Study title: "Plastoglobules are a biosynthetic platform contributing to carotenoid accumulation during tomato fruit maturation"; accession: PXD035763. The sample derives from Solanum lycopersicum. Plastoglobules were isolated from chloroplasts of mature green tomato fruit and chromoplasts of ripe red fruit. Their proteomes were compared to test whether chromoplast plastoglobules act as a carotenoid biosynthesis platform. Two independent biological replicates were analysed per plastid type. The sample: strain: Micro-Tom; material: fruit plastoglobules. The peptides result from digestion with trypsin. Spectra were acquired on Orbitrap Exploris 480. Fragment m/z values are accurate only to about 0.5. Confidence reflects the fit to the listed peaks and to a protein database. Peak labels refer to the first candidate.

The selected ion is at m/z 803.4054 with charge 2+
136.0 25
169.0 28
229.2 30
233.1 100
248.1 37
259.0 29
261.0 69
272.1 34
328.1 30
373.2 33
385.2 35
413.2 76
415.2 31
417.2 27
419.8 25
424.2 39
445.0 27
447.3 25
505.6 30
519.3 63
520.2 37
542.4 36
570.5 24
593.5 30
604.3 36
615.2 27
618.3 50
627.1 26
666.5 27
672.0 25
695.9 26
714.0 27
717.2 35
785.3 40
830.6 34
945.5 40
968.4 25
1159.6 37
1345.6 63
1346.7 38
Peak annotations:
233.1,a2
248.1,y2
261.0,b2
447.3,b4
519.3,y5
618.3,y6
717.2,y7
830.6,y8
945.5,y9
1159.6,y11
1345.6,y13
1346.7,y13 M+1
Peptide matches:
1. M[+15.9949]LGEDVDLVVGDVTK (high)
Modifications: oxidation on M1; Theoretical neutral mass: 1604.7967 Da; Precursor error: -0.3 ppm; Matched intensity: 40%; Bond coverage: 8 of 14; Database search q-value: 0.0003; Protein: Uncharacterized protein (LOC101268540, A0A3Q7F395); Protein positions: 159-173